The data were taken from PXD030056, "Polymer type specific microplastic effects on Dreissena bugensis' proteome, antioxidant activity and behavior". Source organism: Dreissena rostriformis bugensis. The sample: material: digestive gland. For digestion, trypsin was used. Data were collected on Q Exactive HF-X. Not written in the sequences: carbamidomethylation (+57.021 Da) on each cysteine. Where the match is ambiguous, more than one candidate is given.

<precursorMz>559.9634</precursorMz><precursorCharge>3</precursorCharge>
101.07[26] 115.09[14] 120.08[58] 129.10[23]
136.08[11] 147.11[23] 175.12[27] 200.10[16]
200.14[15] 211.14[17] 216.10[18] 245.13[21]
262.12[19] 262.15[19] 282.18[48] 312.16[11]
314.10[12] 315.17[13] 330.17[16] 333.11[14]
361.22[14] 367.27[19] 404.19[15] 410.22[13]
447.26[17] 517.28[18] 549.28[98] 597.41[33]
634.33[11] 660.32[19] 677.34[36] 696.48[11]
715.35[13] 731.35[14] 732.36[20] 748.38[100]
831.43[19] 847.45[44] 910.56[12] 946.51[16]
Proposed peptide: AAFNISQVVAQGMVSR
Probability correct: 0.99
Other contenders: none
Modified residues: none
Molecular formula: C72H120N22O22S
Monoisotopic mass: 1676.8668 Da
Precursor mass error: +0.9 ppm
Intensity explained: 68%
Backbone bonds with an ion: 10 of 15
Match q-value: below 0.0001
Precursor neutral mass: 1676.868 Da
Residues the ladder does not order: A1-N4, S6-Q7, G12-M13
Fragment ions:
m/z 101.07: immonium Q
m/z 115.09: a2
m/z 120.08: immonium F
m/z 175.12: y1
m/z 200.10: int(AQ)
m/z 216.10: int(SQ)
m/z 245.13: y2-NH3
m/z 262.12: int(FN)
m/z 262.15: y2
m/z 315.17: int(NIS)
m/z 330.17: y6-H2O(2+)
m/z 361.22: y3
m/z 404.19: b4
m/z 517.28: b5
m/z 549.28: y5
m/z 660.32: y6-NH3
m/z 677.34: y6
m/z 731.35: y7-NH3
m/z 732.36: b7
m/z 748.38: y7
m/z 831.43: b8
m/z 847.45: y8
m/z 946.51: y9